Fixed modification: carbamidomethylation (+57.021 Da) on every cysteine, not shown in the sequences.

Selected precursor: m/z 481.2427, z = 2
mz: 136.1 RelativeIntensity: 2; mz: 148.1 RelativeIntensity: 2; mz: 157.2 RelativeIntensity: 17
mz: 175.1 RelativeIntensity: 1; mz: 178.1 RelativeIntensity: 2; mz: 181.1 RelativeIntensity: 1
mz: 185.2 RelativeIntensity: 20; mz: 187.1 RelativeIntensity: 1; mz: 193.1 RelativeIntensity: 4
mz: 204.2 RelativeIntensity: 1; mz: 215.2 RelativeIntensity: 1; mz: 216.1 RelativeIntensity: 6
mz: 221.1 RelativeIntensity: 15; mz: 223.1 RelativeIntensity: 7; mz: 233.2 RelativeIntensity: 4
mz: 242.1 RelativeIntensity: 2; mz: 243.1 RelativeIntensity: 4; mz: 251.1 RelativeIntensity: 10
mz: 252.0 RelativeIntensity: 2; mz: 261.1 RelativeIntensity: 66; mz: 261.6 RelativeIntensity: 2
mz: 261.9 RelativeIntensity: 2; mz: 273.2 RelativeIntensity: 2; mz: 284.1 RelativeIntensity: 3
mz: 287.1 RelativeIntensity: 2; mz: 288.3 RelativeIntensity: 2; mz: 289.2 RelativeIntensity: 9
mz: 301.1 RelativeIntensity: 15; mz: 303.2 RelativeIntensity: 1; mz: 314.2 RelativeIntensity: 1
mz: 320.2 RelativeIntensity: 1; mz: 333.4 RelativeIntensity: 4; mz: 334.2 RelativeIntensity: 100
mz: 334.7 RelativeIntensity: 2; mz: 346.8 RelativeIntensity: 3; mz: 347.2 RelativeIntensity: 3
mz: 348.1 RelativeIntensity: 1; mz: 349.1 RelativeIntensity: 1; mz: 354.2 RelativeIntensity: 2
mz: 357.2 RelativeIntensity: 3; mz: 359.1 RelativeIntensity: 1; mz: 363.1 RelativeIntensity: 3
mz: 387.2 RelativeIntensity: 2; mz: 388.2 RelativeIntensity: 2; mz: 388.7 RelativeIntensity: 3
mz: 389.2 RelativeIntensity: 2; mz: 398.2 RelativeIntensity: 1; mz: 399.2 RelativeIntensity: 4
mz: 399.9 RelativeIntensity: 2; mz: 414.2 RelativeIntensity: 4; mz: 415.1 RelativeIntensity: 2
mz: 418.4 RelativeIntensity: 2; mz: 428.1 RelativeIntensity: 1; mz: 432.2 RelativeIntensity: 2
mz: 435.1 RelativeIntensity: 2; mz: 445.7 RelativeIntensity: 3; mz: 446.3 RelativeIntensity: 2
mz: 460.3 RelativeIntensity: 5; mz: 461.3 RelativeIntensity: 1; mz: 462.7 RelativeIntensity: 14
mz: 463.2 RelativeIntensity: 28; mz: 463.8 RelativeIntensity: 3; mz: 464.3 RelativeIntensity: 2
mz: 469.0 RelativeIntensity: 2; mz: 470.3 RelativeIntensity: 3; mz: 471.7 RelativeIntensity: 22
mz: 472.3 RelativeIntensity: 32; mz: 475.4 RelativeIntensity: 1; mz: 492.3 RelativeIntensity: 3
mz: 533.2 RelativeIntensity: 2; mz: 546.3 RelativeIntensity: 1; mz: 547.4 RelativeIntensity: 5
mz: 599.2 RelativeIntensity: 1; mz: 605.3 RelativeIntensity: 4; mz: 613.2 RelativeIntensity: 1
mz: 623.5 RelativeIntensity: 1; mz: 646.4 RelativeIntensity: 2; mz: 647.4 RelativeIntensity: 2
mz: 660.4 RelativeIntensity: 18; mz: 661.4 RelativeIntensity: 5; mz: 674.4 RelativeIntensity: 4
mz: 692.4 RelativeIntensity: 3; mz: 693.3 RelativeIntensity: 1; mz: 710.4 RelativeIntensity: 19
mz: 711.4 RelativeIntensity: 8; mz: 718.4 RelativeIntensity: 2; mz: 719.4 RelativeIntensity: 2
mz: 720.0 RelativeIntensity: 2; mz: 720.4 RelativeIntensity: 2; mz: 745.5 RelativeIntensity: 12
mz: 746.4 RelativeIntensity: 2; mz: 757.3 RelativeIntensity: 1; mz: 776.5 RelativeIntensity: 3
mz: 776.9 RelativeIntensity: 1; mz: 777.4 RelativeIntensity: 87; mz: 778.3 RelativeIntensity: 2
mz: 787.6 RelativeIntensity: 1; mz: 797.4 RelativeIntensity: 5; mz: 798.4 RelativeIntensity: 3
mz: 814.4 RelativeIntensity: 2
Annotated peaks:
a2: 157.2
b2: 185.2
b4: 357.2
y3: 363.1
b5: 470.3
precursor-18^2: 472.3
y4: 492.3
y5: 605.3
y6: 720.4
y7: 777.4
y7+i: 778.3
b8-18: 797.4
b8-18+i: 798.4
Call: AIGDLESEK [confident, 98%]
Monoisotopic mass: 960.4764 Da; Error: -5.8 ppm; Explained intensity: 27%; Bond coverage: 5 of 8; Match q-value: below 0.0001; Species: Prymnesium parvum; Order not fixed by the main ion series: A1-I2, S7-K9

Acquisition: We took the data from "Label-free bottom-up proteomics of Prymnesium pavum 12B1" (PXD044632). Derived from Prymnesium parvum. Proteins were subjected to digestion with trypsin. How were the spectra acquired? On Orbitrap Fusion, using CID. Low-resolution MS/MS; allow 0.5 m/z on fragment masses.